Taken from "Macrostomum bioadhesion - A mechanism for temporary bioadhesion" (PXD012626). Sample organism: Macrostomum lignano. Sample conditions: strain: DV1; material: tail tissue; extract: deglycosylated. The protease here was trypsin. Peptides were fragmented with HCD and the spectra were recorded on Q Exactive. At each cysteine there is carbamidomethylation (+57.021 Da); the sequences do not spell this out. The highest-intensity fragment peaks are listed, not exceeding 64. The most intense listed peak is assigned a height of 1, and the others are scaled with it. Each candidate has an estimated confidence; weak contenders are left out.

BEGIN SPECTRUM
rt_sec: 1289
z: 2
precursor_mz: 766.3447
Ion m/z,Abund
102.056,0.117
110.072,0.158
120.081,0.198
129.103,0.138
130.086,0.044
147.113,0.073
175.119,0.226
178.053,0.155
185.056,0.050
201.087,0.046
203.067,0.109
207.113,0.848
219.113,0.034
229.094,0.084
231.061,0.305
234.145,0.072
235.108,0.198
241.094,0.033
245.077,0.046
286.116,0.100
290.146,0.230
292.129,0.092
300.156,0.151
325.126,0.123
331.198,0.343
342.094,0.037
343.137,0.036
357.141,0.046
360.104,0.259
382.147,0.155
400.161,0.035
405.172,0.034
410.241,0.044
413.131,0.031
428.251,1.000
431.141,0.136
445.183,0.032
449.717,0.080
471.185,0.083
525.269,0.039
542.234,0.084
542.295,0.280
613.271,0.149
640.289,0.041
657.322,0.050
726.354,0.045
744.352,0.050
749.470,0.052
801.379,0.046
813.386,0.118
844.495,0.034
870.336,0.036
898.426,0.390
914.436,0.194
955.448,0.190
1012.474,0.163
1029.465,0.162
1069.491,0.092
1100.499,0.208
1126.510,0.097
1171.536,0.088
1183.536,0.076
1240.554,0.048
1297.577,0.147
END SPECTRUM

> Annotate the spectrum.
120.08 = imm F, 129.10 = y1-H2O, 130.09 = y1-NH3, 147.11 = y1, 185.06 = internal-SD-H2O, 203.07 = internal-SD, 207.11 = a2, 229.09 = internal-GGGG, 234.15 = y2, 235.11 = b2, 292.13 = b3, 331.20 = y3, 357.14 = internal-PGSD, 410.24 = y4-H2O, 428.25 = y4, 445.18 = b6-H2O, 449.72 = y9²⁺, 471.19 = internal-PGSDN, 525.27 = y5-NH3, 542.30 = y5, 640.29 = y6-NH3, 657.32 = y6, 744.35 = y7, 801.38 = y8, 898.43 = y9, 955.45 = y10, 1012.47 = y11, 1069.49 = y12, 1126.51 = y13, 1183.54 = y14, 1240.55 = y15, 1297.58 = y16

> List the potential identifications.
  SFGGGGGGGPGSDNPPSK [high, 99%]

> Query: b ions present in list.
b2 and b3.

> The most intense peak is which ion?
m/z 428.251 is y4: the last 4 residues (PPSK), charge 1+.

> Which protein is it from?
RRM domain-containing protein (BOX15_Mlig016750g3, A0A267E087), residues 640 to 657; number of other genes with the same peptide: 1.